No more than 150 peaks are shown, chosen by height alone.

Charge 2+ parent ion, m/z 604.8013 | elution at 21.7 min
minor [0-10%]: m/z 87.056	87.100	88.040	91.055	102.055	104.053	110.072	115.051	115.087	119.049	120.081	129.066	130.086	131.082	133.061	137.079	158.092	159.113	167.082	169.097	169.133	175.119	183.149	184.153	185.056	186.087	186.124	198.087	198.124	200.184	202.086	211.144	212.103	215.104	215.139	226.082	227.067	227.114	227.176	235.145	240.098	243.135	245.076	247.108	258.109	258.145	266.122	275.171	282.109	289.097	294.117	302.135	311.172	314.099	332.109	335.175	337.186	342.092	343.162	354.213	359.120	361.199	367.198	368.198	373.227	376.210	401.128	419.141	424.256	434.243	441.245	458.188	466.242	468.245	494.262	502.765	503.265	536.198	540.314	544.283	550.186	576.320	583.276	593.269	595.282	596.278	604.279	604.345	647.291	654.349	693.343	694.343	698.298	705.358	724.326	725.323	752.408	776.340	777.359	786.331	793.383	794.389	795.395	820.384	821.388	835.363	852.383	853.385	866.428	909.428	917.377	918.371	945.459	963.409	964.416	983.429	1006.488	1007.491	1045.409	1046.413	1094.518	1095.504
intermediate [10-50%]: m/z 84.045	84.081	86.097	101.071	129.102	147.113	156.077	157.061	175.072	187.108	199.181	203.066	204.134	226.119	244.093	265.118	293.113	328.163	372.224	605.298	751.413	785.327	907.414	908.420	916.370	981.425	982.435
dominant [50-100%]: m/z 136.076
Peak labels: 156.077 = y1, 227.114 = y2, 328.163 = y3, 441.245 = y4, 540.314 = y5, 654.349 = y6, 751.413 = y7, 376.210 = y7++, 866.428 = y8, 215.104 = b2, 343.162 = b3, 458.188 = b4, 367.198 = y7-H2O++, 187.108 = a2, 596.278 = prec-NH3++, 84.045 = Q-NH3 immonium, 86.097 = L/I immonium, 87.056 = N immonium, 88.040 = D immonium, 101.071 = Q immonium, 110.072 = H immonium, 87.100 = L/I immonium iso1
Proposed peptide: VDQDPNVITAH - favoured
Neutral mass: 1207.588 Da

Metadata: Digestion protease: trypsin. Note that fragmentation was by HCD.